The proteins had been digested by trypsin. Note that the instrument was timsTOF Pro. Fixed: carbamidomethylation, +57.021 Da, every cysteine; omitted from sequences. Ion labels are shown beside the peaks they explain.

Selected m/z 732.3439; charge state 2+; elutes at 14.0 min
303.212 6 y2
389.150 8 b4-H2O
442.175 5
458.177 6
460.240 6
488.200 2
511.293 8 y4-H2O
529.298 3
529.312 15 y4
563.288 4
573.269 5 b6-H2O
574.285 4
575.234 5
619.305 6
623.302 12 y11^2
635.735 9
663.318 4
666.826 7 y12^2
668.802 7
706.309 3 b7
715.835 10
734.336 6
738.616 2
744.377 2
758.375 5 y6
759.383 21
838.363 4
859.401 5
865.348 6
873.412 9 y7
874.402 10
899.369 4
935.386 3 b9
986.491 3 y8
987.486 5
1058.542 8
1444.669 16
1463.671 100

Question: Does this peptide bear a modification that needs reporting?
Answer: No, there is none to report.

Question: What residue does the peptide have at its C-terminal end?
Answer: Lysine (K)

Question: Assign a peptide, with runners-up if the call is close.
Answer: MSSTALDNDPERK 99%